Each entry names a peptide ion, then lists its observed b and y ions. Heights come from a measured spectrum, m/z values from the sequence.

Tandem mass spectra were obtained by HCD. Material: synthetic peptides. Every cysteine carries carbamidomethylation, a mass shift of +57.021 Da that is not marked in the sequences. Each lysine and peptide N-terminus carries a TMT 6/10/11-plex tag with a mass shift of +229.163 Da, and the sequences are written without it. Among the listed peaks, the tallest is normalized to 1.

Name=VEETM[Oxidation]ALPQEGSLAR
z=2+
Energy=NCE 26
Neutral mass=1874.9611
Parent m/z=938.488
| m/e | Height | assignment |
| :-: | :-: | :-: |
| 175.1190 | 0.210 | y1 |
| 246.1561 | 0.040 | y2 |
| 329.2386 | 0.400 | b1 |
| 359.2401 | 0.030 | y3 |
| 446.2722 | 0.020 | y4 |
| 458.2812 | 0.280 | b2 |
| 503.2936 | 0.410 | y5 |
| 587.3238 | 0.340 | b3 |
| 632.3362 | 0.050 | y6 |
| 688.3715 | 0.150 | b4 |
| 760.3948 | 0.020 | y7 |
| 835.4069 | 0.120 | b5 |
| 857.4476 | 1.000 | y8 |
| 970.5316 | 0.190 | y9 |
| 1019.5281 | 0.860 | b7 |
| 1041.5687 | 0.160 | y10 |
| 1116.5808 | 0.020 | b8 |
| 1188.6041 | 0.080 | y11 |
| 1244.6394 | 0.040 | b9 |
| 1289.6519 | 0.130 | y12 |
| 1373.6820 | 0.130 | b10 |
| 1418.6945 | 0.100 | y13 |
| 1430.7035 | 0.020 | b11 |
| 1517.7355 | 0.020 | b12 |
| 1547.7369 | 0.190 | y14 |

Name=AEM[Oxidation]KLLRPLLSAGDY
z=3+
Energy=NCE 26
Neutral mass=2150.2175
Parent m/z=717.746
| m/e | Height | assignment |
| :-: | :-: | :-: |
| 182.0812 | 1.000 | y1 |
| 297.1081 | 0.538 | y2 |
| 301.2073 | 0.077 | b1 |
| 354.1296 | 0.154 | y3 |
| 425.1667 | 0.154 | y4 |
| 430.2499 | 0.231 | b2 |
| 467.7752 | 0.154 | b4^2 |
| 512.1987 | 0.077 | y5 |
| 580.8593 | 0.154 | b6^2 |
| 658.9099 | 0.308 | b7^2 |
| 763.9783 | 0.154 | b9^2 |
| 835.4196 | 0.077 | y8 |
| 861.4947 | 0.154 | y13^2 |
| 864.0363 | 0.231 | b11^2 |
| 899.5549 | 0.231 | b12^2 |
| 928.0656 | 0.231 | b13^2 |
| 985.5791 | 0.385 | b14^2 |

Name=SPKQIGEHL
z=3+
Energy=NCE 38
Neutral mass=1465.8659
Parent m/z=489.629
| m/e | Height | assignment |
| :-: | :-: | :-: |
| 132.1019 | 0.020 | y1 |
| 269.1608 | 0.230 | y2 |
| 317.2022 | 0.090 | b1 |
| 386.2601 | 0.120 | b3^2 |
| 398.2034 | 0.010 | y3 |
| 450.2894 | 0.310 | b4^2 |
| 455.2249 | 0.030 | y4 |
| 506.8314 | 0.170 | b5^2 |
| 535.3422 | 0.360 | b6^2 |
| 568.3090 | 0.010 | y5 |
| 575.8427 | 0.040 | y8^2 |
| 599.8635 | 1.000 | b7^2 |
| 668.3929 | 0.030 | b8^2 |

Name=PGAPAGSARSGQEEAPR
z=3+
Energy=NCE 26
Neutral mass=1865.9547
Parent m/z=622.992
| m/e | Height | assignment |
| :-: | :-: | :-: |
| 175.1190 | 0.190 | y1 |
| 272.1717 | 0.180 | y2 |
| 343.2088 | 0.540 | y3 |
| 384.2444 | 0.060 | b2 |
| 437.2067 | 0.010 | y8^2 |
| 455.2816 | 0.400 | b3 |
| 472.2514 | 0.310 | y4 |
| 497.7852 | 0.170 | b9^2 |
| 515.2573 | 0.020 | y9^2 |
| 541.3012 | 0.030 | b10^2 |
| 550.7758 | 0.030 | y10^2 |
| 569.8120 | 0.020 | b11^2 |
| 594.2918 | 0.020 | y11^2 |
| 601.2940 | 0.100 | y5 |
| 633.8412 | 0.070 | b12^2 |
| 658.3211 | 0.020 | y13^2 |
| 680.3929 | 0.120 | b6 |
| 698.3625 | 0.480 | b13^2 |
| 706.8475 | 0.430 | y14^2 |
| 729.3526 | 0.040 | y6 |
| 742.3660 | 0.060 | y15^2 |
| 762.8839 | 1.000 | b14^2 |
| 767.4249 | 0.110 | b7 |
| 770.8768 | 0.150 | y16^2 |
| 786.3741 | 0.160 | y7 |
| 798.4024 | 0.650 | b15^2 |
| 838.4620 | 0.060 | b8 |
| 846.9288 | 0.230 | b16^2 |
| 873.4061 | 0.280 | y8 |

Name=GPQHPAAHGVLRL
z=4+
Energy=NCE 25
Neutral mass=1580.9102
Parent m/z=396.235
| m/e | Height | assignment |
| :-: | :-: | :-: |
| 250.6814 | 0.010 | y4^2 |
| 287.1917 | 0.080 | b1 |
| 288.2030 | 0.030 | y2 |
| 311.8591 | 0.140 | y9^3 |
| 325.1846 | 0.230 | b4^2 |
| 342.5208 | 0.130 | b8^3 |
| 347.7216 | 0.120 | y6^2 |
| 357.5454 | 0.040 | y10^3 |
| 361.5280 | 0.070 | b9^3 |
| 373.7110 | 0.010 | b5^2 |
| 383.2401 | 0.110 | y7^2 |
| 384.2444 | 0.020 | b2 |
| 394.5508 | 0.010 | b10^3 |
| 401.2871 | 0.280 | y3 |
| 409.2296 | 0.130 | b6^2 |
| 418.7587 | 0.090 | y8^2 |
| 444.7481 | 0.290 | b7^2 |
| 467.2851 | 1.000 | y9^2 |
| 500.3555 | 0.080 | y4 |
| 512.3030 | 0.740 | b3 |
| 535.8145 | 0.070 | y10^2 |
| 541.7883 | 0.040 | b9^2 |
| 557.3770 | 0.400 | y5 |
| 649.3619 | 0.070 | b4 |
| 694.4359 | 0.070 | y6 |
| 765.4730 | 0.060 | y7 |
| 836.5101 | 0.030 | y8 |
| 888.4889 | 0.010 | b7 |

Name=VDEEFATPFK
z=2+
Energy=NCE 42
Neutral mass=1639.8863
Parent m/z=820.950
| m/e | Height | assignment |
| :-: | :-: | :-: |
| 329.2386 | 0.390 | b1 |
| 376.2757 | 0.660 | y1 |
| 444.2656 | 0.840 | b2 |
| 523.3442 | 0.130 | y2 |
| 573.3082 | 0.340 | b3 |
| 620.3969 | 1.000 | y3 |
| 702.3508 | 0.610 | b4 |
| 721.4446 | 0.180 | y4 |
| 792.4817 | 0.080 | y5 |
| 849.4192 | 0.370 | b5 |
| 920.4563 | 0.280 | b6 |
| 939.5501 | 0.050 | y6 |
| 1021.5040 | 0.130 | b7 |
| 1068.5928 | 0.010 | y7 |
| 1197.6353 | 0.020 | y8 |
| 1265.6251 | 0.010 | b9 |
| 1312.6622 | 0.010 | y9 |

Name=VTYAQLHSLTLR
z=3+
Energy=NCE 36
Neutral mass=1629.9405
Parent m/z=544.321
| m/e | Height | assignment |
| :-: | :-: | :-: |
| 175.1190 | 0.450 | y1 |
| 288.2030 | 0.060 | y2 |
| 329.2386 | 0.100 | b1 |
| 363.7165 | 0.380 | y6^2 |
| 389.2507 | 0.090 | y3 |
| 420.2585 | 0.050 | y7^2 |
| 430.2863 | 0.200 | b2 |
| 502.3347 | 0.170 | y4 |
| 519.8063 | 0.020 | y9^2 |
| 521.7978 | 0.100 | b7^2 |
| 565.3138 | 0.090 | b8^2 |
| 589.3668 | 1.000 | y5 |
| 593.3496 | 0.520 | b3 |
| 601.3380 | 0.030 | y10^2 |
| 651.8619 | 0.030 | y11^2 |
| 664.3867 | 0.560 | b4 |
| 672.3797 | 0.030 | b10^2 |
| 726.4257 | 0.660 | y6 |
| 728.9217 | 0.060 | b11^2 |
| 792.4453 | 0.680 | b5 |
| 839.5098 | 0.180 | y7 |
| 905.5294 | 0.260 | b6 |
| 967.5684 | 0.050 | y8 |
| 1038.6055 | 0.020 | y9 |

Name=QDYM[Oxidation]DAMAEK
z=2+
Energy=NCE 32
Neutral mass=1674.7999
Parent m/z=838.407
| m/e | Height | assignment |
| :-: | :-: | :-: |
| 358.2288 | 0.400 | b1 |
| 376.2757 | 0.590 | y1 |
| 473.2557 | 1.000 | b2 |
| 505.3183 | 0.290 | y2 |
| 576.3555 | 0.380 | y3 |
| 636.3190 | 0.270 | b3 |
| 707.3959 | 0.230 | y4 |
| 778.4330 | 0.840 | y5 |
| 893.4600 | 0.230 | y6 |
| 898.3814 | 0.210 | b5 |
| 969.4185 | 0.070 | b6 |
| 1040.4954 | 0.040 | y7 |
| 1100.4590 | 0.080 | b7 |
| 1171.4961 | 0.060 | b8 |
| 1203.5587 | 0.080 | y8 |
| 1300.5387 | 0.080 | b9 |
| 1318.5857 | 0.090 | y9 |

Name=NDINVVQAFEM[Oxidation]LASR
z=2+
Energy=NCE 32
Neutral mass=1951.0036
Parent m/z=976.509
| m/e | Height | assignment |
| :-: | :-: | :-: |
| 175.1190 | 0.222 | y1 |
| 344.2131 | 0.222 | b1 |
| 459.2401 | 1.000 | b2 |
| 572.3242 | 0.333 | b3 |
| 686.3671 | 0.444 | b4 |
| 785.4355 | 0.444 | b5 |
| 884.5039 | 0.444 | b6 |
| 1012.5625 | 0.222 | b7 |
| 1083.5996 | 0.222 | b8 |
| 1167.5826 | 0.111 | y10 |
| 1359.7106 | 0.111 | b10 |
| 1493.7781 | 0.111 | y13 |

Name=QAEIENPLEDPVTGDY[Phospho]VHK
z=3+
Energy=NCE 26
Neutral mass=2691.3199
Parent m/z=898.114
| m/e | Height | assignment |
| :-: | :-: | :-: |
| 376.2757 | 0.150 | y1 |
| 428.2200 | 0.060 | y4^2 |
| 485.7335 | 0.040 | y5^2 |
| 513.3347 | 0.110 | y2 |
| 514.2442 | 0.170 | y6^2 |
| 558.3085 | 0.050 | b3 |
| 564.7681 | 0.360 | y7^2 |
| 612.4031 | 0.030 | y3 |
| 662.8286 | 1.000 | y9^2 |
| 671.3926 | 0.080 | b4 |
| 720.3421 | 0.180 | y10^2 |
| 784.8634 | 0.040 | y11^2 |
| 800.4351 | 0.100 | b5 |
| 855.4327 | 0.040 | y4 |
| 889.9318 | 0.120 | y13^2 |
| 914.4781 | 0.470 | b6 |
| 946.9532 | 0.050 | y14^2 |
| 970.4597 | 0.050 | y5 |
| 1027.4811 | 0.130 | y6 |
| 1068.0166 | 0.040 | y16^2 |
| 1124.6149 | 0.070 | b8 |
| 1128.5288 | 0.120 | y7 |
| 1227.5972 | 0.030 | y8 |
| 1253.6575 | 0.150 | b9 |
| 1324.6500 | 0.130 | y9 |
| 1368.6844 | 0.360 | b10 |
| 1439.6769 | 0.040 | y10 |
| 1564.8057 | 0.080 | b12 |

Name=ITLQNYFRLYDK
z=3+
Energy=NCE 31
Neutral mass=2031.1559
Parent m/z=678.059
| m/e | Height | assignment |
| :-: | :-: | :-: |
| 327.6866 | 0.020 | y3^2 |
| 343.2543 | 0.340 | b1 |
| 376.2757 | 1.000 | y1 |
| 444.3019 | 0.110 | b2 |
| 462.2792 | 0.030 | y5^2 |
| 491.3027 | 0.150 | y2 |
| 535.8134 | 0.040 | y6^2 |
| 557.3860 | 0.100 | b3 |
| 617.3451 | 0.040 | y7^2 |
| 633.3638 | 0.240 | b8^2 |
| 654.3660 | 0.220 | y3 |
| 674.3666 | 0.020 | y8^2 |
| 685.4446 | 0.090 | b4 |
| 689.9059 | 0.040 | b9^2 |
| 738.3959 | 0.050 | y9^2 |
| 767.4501 | 0.140 | y4 |
| 771.4375 | 0.030 | b10^2 |
| 794.9379 | 0.050 | y10^2 |
| 799.4875 | 0.100 | b5 |
| 828.9510 | 0.420 | b11^2 |
| 845.4617 | 0.270 | y11^2 |
| 962.5508 | 0.050 | b6 |
| 1109.6193 | 0.010 | b7 |

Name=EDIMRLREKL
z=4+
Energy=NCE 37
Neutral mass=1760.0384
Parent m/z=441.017
| m/e | Height | assignment |
| :-: | :-: | :-: |
| 132.1019 | 0.060 | y1 |
| 359.2128 | 0.150 | b1 |
| 381.8884 | 0.030 | b7^3 |
| 387.7554 | 0.060 | y4^2 |
| 392.2479 | 0.400 | y7^3 |
| 424.9026 | 0.010 | b8^3 |
| 429.9426 | 0.620 | y8^3 |
| 437.7363 | 0.060 | b5^2 |
| 444.2974 | 0.090 | y5^2 |
| 468.2849 | 0.070 | y9^3 |
| 474.2397 | 1.000 | b2 |
| 489.3598 | 0.070 | y2 |
| 494.2784 | 0.020 | b6^2 |
| 572.3289 | 0.010 | b7^2 |
| 587.3238 | 0.140 | b3 |
| 587.8682 | 0.020 | y7^2 |
| 618.4024 | 0.030 | y3 |
| 636.8502 | 0.040 | b8^2 |
| 718.3643 | 0.020 | b4 |

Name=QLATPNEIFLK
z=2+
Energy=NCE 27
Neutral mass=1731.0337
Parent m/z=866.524
| m/e | Height | assignment |
| :-: | :-: | :-: |
| 358.2288 | 0.500 | b1 |
| 376.2757 | 0.480 | y1 |
| 471.3128 | 0.430 | b2 |
| 489.3598 | 0.240 | y2 |
| 542.3500 | 0.550 | b3 |
| 636.4282 | 0.300 | y3 |
| 643.3976 | 1.000 | b4 |
| 749.5123 | 0.130 | y4 |
| 854.4933 | 0.030 | b6 |
| 878.5549 | 0.060 | y5 |
| 983.5359 | 0.100 | b7 |
| 1089.6505 | 0.660 | y7 |
| 1096.6200 | 0.110 | b8 |
| 1190.6982 | 0.200 | y8 |
| 1243.6884 | 0.090 | b9 |
| 1261.7354 | 0.180 | y9 |
| 1356.7725 | 0.080 | b10 |
| 1374.8195 | 0.150 | y10 |